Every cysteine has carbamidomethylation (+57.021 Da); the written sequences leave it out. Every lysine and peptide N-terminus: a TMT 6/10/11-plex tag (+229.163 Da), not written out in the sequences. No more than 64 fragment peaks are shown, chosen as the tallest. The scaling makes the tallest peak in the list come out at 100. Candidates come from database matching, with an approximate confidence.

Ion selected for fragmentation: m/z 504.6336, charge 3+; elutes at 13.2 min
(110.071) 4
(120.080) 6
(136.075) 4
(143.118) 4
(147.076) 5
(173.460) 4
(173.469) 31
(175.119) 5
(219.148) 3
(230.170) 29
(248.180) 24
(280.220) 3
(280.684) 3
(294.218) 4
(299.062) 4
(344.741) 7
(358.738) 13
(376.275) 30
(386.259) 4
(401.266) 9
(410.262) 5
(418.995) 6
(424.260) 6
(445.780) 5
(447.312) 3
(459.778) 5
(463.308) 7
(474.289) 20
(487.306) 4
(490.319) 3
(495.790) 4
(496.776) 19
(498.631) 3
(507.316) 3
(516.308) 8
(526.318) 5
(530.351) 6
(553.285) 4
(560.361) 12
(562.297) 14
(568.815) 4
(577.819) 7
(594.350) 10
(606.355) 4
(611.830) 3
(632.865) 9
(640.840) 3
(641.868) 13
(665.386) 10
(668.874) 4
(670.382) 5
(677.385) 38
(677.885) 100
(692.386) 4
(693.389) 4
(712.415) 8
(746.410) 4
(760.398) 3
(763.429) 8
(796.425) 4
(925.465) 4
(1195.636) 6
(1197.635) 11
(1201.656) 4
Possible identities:
1. KEMASMK (99%)
Mods: only the fixed ones; Molecular formula: C57[13C]12H121N12[15N]3O17S2; Precursor mass error: -2.0 ppm; Cleavages seen: 6 of 6; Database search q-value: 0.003; Protein match: inositol-3-phosphate synthase (CTHT_0052500, G0SDP4); Order taken from the database: none
What each peak is: 376.275 -> y1, 230.170 -> cleaved tag, 358.738 -> b2(2+), 665.386 -> y4, 594.350 -> y3, 424.260 -> b3(2+), 459.778 -> b4(2+), 294.218 -> b1(2+), 568.815 -> b6(2+), 925.465 -> y6, 796.425 -> y5, 507.316 -> y2, 498.631 -> precursor-H2O(3+)

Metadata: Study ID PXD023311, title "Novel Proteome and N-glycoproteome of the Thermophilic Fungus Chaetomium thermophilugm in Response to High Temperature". Material from Thermochaetoides thermophila was analysed. Sample conditions: strain: CGMCC 3.17990; material: mycelium; medium: CCM medium; time: 3 days growth; temperature: 30, 50 and 55 °C mixed in one TMT set; fraction: 15. For digestion, trypsin was used. Mass spectrometer: Q Exactive Plus. Fragmentation method: HCD.